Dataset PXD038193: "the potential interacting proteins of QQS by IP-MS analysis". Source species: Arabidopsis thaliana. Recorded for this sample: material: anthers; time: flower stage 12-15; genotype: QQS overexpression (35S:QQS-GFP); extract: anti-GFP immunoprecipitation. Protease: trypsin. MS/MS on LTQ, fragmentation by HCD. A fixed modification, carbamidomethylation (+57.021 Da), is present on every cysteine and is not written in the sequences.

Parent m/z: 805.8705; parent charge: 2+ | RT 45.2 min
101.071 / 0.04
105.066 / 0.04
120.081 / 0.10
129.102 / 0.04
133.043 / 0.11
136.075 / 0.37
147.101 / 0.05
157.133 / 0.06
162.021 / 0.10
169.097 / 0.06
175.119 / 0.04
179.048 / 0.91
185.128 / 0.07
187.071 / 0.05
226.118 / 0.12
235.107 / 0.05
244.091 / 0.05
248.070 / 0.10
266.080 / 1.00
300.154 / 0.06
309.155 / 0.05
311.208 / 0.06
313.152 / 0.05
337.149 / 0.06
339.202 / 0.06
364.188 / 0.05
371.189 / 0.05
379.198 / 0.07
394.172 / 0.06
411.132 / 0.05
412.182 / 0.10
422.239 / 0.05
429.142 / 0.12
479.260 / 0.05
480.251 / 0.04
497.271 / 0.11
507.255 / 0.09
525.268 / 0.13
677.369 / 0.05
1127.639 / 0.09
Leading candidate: GEGPAIGIDLGTTYSC 0.90
Molecular formula: C68H107N17O26S; Theoretical neutral mass: 1609.7294 Da; Mass error: -1.8 ppm; Cleavages seen: 7 of 15; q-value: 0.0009; Cleavage: one end was not made by the enzyme; Residues whose order the peaks leave open: G1-E2, P4-A5, G7-T13
Fragment matches:
101.071 / 0.04 [unassigned]
105.066 / 0.04 [unassigned]
120.081 / 0.10 [unassigned]
129.102 / 0.04 [unassigned]
133.043 / 0.11 [imm. C(cam)]
136.075 / 0.37 [imm. Y]
147.101 / 0.05 [unassigned]
157.133 / 0.06 [int(AI-28)]
162.021 / 0.10 [unassigned]
169.097 / 0.06 [int(PA)]
175.119 / 0.04 [unassigned]
179.048 / 0.91 [y(1)]
185.128 / 0.07 [int(AI)]
187.071 / 0.05 [b(2)]
226.118 / 0.12 [int(GPA)]
235.107 / 0.05 [unassigned]
244.091 / 0.05 [b(3)]
248.070 / 0.10 [y(2)-18]
266.080 / 1.00 [y(2)]
300.154 / 0.06 [unassigned]
309.155 / 0.05 [unassigned]
311.208 / 0.06 [unassigned]
313.152 / 0.05 [unassigned]
337.149 / 0.06 [unassigned]
339.202 / 0.06 [int(GPAI)]
364.188 / 0.05 [unassigned]
371.189 / 0.05 [unassigned]
379.198 / 0.07 [unassigned]
394.172 / 0.06 [b(5)-18]
411.132 / 0.05 [y(3)-18]
412.182 / 0.10 [b(5)]
422.239 / 0.05 [unassigned]
429.142 / 0.12 [y(3)]
479.260 / 0.05 [unassigned]
480.251 / 0.04 [unassigned]
497.271 / 0.11 [a(6)]
507.255 / 0.09 [b(6)-18]
525.268 / 0.13 [b(6)]
677.369 / 0.05 [unassigned]
1127.639 / 0.09 [unassigned]